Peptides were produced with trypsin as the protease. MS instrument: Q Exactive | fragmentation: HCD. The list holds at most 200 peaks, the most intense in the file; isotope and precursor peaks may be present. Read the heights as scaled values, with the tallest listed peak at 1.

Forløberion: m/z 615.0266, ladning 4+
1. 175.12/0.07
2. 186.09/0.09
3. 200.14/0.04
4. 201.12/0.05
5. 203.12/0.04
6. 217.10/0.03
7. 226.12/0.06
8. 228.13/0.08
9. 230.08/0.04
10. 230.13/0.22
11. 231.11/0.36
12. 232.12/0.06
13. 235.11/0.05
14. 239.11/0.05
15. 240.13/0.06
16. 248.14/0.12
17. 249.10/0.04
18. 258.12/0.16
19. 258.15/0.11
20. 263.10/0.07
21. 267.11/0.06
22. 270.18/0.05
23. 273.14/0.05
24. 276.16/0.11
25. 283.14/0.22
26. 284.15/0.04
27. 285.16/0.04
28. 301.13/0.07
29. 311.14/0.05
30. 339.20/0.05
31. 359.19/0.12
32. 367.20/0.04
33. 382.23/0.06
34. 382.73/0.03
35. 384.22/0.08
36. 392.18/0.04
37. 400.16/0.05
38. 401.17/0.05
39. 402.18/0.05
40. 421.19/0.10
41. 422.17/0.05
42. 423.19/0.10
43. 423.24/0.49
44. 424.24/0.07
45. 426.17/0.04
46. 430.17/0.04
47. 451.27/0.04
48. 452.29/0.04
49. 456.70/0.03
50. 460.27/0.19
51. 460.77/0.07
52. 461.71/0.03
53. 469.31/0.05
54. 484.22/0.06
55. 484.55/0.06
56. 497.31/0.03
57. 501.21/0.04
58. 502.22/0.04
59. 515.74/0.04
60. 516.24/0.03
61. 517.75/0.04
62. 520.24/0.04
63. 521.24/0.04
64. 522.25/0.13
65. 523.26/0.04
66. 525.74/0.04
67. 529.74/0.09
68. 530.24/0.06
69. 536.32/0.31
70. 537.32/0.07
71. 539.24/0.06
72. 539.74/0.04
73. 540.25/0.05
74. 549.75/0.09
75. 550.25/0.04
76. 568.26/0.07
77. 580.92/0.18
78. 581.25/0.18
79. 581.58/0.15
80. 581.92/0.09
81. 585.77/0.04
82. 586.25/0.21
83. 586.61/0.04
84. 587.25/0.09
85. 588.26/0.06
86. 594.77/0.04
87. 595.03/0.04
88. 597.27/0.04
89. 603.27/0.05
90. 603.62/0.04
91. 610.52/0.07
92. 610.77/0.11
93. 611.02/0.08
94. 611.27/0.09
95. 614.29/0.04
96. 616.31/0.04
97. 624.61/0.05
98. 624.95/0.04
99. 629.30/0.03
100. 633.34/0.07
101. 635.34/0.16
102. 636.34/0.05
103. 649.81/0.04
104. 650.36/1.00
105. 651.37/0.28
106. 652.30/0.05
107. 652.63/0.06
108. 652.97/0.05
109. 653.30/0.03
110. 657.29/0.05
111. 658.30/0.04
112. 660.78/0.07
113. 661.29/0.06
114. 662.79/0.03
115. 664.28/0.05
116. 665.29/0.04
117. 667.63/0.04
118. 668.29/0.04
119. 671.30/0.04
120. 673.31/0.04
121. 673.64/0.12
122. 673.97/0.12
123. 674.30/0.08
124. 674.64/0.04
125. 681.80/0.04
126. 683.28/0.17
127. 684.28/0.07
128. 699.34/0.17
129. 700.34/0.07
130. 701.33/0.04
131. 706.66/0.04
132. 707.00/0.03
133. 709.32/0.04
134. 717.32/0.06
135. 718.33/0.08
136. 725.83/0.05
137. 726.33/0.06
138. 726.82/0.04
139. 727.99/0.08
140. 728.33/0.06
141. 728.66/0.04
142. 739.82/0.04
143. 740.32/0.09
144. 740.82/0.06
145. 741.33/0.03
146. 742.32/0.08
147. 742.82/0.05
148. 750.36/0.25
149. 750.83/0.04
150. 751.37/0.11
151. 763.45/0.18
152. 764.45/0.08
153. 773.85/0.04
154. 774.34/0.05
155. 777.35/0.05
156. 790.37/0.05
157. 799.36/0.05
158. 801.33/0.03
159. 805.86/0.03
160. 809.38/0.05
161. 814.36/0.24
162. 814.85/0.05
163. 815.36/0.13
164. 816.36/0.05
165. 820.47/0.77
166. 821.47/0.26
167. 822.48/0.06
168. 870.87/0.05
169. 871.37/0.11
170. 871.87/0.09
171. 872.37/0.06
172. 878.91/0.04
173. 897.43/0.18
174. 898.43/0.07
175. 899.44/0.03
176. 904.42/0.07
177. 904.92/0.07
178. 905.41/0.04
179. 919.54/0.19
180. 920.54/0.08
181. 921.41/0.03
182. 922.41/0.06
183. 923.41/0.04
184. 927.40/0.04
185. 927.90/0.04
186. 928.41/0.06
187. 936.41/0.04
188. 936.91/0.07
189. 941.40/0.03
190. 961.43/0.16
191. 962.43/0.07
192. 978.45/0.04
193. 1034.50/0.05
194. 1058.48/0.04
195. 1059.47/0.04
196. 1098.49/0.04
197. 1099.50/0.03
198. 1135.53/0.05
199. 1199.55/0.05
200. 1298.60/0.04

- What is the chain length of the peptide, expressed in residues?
  18 amino acid residues.

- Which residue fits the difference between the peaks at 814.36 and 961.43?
  Gap: 147.07 | Match: phenylalanine (F) | Residue mass: 147.07

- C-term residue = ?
  K, lysine.

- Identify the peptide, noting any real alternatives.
  QFYFDKEHYTHFDLYM(ox)EK, firm

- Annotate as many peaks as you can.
  248.14 = a2 | 258.12 = b2-H2O | 258.15 = y2-H2O | 276.16 = y2 | 359.19 = y3-CH4SO | 392.18 = internal DLY | 400.16 = internal HFD | 402.18 = internal HYT | 421.19 = b3-H2O | 422.17 = b3-NH3 | 423.19 = y3 | 426.17 = internal YFD | 430.17 = internal EHY | 517.75 = y8-CH4SO(2+) | 520.24 = internal FDKE | 522.25 = y4-CH4SO | 523.26 = y4-CH4SO 13C | 539.24 = b8-H2O(2+) | 539.74 = b8-H2O(2+) 13C | 549.75 = y8(2+) | 550.25 = y8(2+) 13C | 568.26 = b4-H2O | 586.25 = b4 | 587.25 = b4 13C | 588.26 = b4 13C2 | 610.52 = precursor-H2O(4+) | 610.77 = precursor-NH3(4+) | 611.02 = precursor-NH3(4+) 13C | 611.27 = precursor-NH3(4+) 13C2 | 624.61 = b14(3+) | 624.95 = b14(3+) 13C | 635.34 = y5-CH4SO | 636.34 = y5-CH4SO 13C | 649.81 = y10-CH4SO(2+) | 671.30 = b10-H2O(2+) | 673.64 = y15(3+) | 673.97 = y15(3+) 13C | 674.30 = y15(3+) 13C2 | 674.64 = y15(3+) 13C3 | 681.80 = y10(2+) | 683.28 = b5-H2O | 684.28 = b5-NH3 | 699.34 = y5 | 700.34 = y5 13C | 727.99 = b16(3+) | 728.33 = b16(3+) 13C | 728.66 = b16(3+) 13C2 | 739.82 = b11-H2O(2+) | 740.32 = b11-NH3(2+) | 740.82 = b11-NH3(2+) 13C | 741.33 = b11-NH3(2+) 13C2 | 750.36 = y6-CH4SO | 751.37 = y6-CH4SO 13C | 805.86 = y12-H2O(2+) | 814.36 = y6 | 814.85 = y12(2+) | 815.36 = y6 13C | 816.36 = y6 13C2 | 870.87 = b13-H2O(2+) | 871.37 = b13-NH3(2+) | 871.87 = b13-NH3(2+) 13C | 872.37 = b13-NH3(2+) 13C2 | 878.91 = y13(2+) | 897.43 = y7-CH4SO | 898.43 = y7-CH4SO 13C | 899.44 = y7-CH4SO 13C2 | 927.40 = b14-H2O(2+) | 927.90 = b14-H2O(2+) 13C | 928.41 = b14-H2O(2+) 13C2 | 936.41 = b14(2+) | 936.91 = b14(2+) 13C | 941.40 = b7-NH3 | 961.43 = y7 | 1034.50 = y8-CH4SO | 1098.49 = y8 | 1099.50 = y8 13C | 1199.55 = y9 | 1298.60 = y10-CH4SO

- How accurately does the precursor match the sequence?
  The theoretical value, m/z 615.0269, yields a relative error of -0.4 ppm.